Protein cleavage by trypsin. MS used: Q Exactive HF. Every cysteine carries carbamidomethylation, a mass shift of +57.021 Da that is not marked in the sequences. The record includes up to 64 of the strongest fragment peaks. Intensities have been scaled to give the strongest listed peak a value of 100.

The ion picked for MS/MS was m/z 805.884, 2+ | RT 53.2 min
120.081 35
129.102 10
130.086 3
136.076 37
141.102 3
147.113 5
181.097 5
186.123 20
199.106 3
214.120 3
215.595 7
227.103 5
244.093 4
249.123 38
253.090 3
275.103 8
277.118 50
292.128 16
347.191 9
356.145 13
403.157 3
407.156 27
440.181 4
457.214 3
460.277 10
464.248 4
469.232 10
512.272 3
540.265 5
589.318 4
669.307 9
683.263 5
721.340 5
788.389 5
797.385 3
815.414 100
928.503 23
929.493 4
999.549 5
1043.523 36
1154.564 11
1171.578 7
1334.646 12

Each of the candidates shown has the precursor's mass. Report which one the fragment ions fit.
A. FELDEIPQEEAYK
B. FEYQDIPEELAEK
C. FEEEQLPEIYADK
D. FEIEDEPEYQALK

Option B: FEYQDIPEELAEK.

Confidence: high
Interpreted peaks:
  815.41 y7
  277.12 b2
  249.12 a2
  136.08 Imm-Y
  1043.52 y9
  120.08 Imm-F
  407.16 internal YQD
  928.50 y8
  292.13 internal YQ
  356.15 internal PEE
  1334.65 y11
  1154.56 y10-NH3
  129.10 y1-H2O
  460.28 y4
  469.23 internal IPEE
  347.19 y3
  669.31 internal PEELAE
  1171.58 y10
  683.26 b5
  540.27 internal PEELA
  227.10 internal PE
  147.11 y1
  440.18 b3
  244.09 internal QD
  589.32 y5
  130.09 y1-NH3
  199.11 internal PE-CO